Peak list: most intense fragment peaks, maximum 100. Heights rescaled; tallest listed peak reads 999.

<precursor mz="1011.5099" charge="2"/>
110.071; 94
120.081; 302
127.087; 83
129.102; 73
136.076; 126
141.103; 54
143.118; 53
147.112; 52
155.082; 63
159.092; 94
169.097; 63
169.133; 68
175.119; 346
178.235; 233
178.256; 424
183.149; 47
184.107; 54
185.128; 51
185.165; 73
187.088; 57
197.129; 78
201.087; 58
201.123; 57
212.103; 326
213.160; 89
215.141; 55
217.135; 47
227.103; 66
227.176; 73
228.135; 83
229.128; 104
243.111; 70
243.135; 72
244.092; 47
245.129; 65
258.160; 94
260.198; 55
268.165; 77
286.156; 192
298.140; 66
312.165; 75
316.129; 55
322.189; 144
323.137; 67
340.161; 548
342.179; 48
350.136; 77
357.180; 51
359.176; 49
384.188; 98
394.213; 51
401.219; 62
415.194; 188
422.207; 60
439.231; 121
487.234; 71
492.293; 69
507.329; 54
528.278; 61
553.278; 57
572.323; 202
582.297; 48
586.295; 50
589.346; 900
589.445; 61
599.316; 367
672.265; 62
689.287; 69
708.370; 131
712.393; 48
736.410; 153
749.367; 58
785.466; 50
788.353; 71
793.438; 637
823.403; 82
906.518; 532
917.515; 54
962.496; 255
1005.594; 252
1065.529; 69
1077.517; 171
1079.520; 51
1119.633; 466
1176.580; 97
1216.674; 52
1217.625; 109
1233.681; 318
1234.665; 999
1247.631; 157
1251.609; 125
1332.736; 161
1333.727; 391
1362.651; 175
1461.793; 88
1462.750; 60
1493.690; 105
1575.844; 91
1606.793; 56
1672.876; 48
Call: SDFPNQVN[Deamidated]NVLGFPGIFR - high, 98%
Theoretical neutral mass: 2021.0007 Da; Intensity explained: 55%; Bond coverage: 14 of 17
What each peak is: 120.08 [F immonium], 127.09 [internal PG-CO], 155.08 [internal PG], 175.12 [y1], 184.11 [internal PN-CO], 185.17 [internal VL-CO], 212.10 [internal PN], 213.16 [internal VL], 217.14 [internal FP-CO], 228.14 [internal QV], 243.11 [internal NQ], 245.13 [internal FP], 268.17 [internal PGI], 322.19 [y2], 340.16 [internal PNQ], 342.18 [internal NQV], 350.14 [b3], 439.23 [internal PNQV], 492.29 [y4], 572.32 [y5-NH3], 589.35 [y5], 672.27 [b6-NH3], 689.29 [b6], 736.41 [y6], 788.35 [b7], 793.44 [y7], 906.52 [y8], 1005.59 [y9], 1119.63 [y10], 1217.63 [y11-NH3], 1234.67 [y11], 1333.73 [y12], 1461.79 [y13], 1575.84 [y14], 1672.88 [y15]

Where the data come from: Material from Moorella thermoacetica ATCC 39073 was analysed. The sample: strain: ATCC 39073. Proteins were proteolysed with trypsin. Instrument: Orbitrap Fusion Lumos (fragmentation by HCD).